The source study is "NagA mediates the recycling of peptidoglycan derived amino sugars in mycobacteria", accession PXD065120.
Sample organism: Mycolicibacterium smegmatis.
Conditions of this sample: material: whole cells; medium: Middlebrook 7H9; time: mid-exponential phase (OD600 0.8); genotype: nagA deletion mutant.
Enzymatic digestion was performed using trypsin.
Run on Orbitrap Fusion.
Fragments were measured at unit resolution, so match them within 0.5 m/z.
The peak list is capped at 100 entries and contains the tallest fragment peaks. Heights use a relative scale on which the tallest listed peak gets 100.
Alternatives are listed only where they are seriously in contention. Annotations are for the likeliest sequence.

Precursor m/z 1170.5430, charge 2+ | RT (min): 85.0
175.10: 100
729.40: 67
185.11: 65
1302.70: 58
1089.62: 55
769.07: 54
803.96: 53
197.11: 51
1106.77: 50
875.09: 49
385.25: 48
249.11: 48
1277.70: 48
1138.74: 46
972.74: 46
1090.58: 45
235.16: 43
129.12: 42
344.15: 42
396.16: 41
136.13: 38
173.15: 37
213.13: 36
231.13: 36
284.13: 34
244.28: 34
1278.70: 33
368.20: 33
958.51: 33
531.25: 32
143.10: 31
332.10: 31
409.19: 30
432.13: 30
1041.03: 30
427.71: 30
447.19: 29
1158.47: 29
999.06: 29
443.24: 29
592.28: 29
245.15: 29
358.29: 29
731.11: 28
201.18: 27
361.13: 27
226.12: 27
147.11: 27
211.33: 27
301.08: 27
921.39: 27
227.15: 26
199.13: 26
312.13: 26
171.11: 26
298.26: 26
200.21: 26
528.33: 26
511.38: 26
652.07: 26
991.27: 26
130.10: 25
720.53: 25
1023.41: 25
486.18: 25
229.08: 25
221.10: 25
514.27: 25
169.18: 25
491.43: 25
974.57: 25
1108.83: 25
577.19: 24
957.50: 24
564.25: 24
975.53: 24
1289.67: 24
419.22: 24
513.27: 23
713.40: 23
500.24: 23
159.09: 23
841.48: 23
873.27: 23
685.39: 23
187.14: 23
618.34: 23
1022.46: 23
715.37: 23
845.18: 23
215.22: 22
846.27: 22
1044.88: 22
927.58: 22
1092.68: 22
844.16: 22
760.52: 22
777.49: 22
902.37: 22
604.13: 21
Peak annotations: 175.10 [y1 +R], 385.25 [y3 +PL], 729.40 [y6 +TGW], 1090.58 [y9 +VFD], 1302.70 [y11 +PD], 652.07 [y11^2], 720.53 [y12^2 +H], 769.07 [y13^2 +P], 875.09 [y15^2 +PD], 249.11 [b2 +TM(ox)], 396.16 [b3 +M(ox)], 592.28 [b5 +PV], 231.13 [b2-H2O], 221.10 [a2], 368.20 [a3], 564.25 [a5], 159.09 [Imm-W]
Peptide call: TM(ox)M(ox)PVPDPHPDVFDTGWPLR 99%
Modifications: oxidation on M2 and oxidation on M3
Calculated monoisotopic mass: 2339.0715 Da
Mass error: -0.0 ppm
Share of listed intensity explained: 23%
Cleavages seen: 10 of 19
Precursor neutral mass: 2339.071 Da
Order not fixed by the main ion series: T1-M2, P4-V5, P6-D7, P10-D11, V12-D14, T15-W17, P18-L19